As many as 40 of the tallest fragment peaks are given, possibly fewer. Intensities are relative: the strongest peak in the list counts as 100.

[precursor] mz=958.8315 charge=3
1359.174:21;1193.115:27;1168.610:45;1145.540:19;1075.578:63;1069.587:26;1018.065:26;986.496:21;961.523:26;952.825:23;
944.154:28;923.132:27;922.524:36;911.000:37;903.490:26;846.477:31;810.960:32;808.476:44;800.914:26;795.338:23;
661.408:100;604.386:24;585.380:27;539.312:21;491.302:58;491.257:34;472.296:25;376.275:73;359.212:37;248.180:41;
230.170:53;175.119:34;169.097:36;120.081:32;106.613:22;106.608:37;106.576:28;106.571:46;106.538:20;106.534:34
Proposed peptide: (+229.16)-ELLSSTPSGPMRDELEGLIESTQR
Confidence: 0.90
Next best: n/a
Modified residues: a TMT 6/10/11-plex tag on the N-terminus
Error: +2.9 ppm
Intensity explained: 22%
Observed mass: 2873.473 Da
Order not fixed by the main ion series: S4-D13, E14-E16, G17-E20, S21-Q23
Marked peaks:
ion	m/z
y1	175.119
y4	491.257
y8	903.490
b1	359.212
b2	472.296
b3	585.380
b13^2	800.914
b16^2	986.496
precursor-H2O^3	952.825
intact tag	230.170

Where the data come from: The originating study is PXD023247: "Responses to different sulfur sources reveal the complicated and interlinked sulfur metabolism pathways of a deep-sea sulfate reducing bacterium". Taxon: Oceanidesulfovibrio marinus. Conditions of this sample: run type: fraction series; strain: CS1; material: cells. For digestion, trypsin was used. Fragmentation was carried out by HCD, with Q Exactive Plus as the instrument.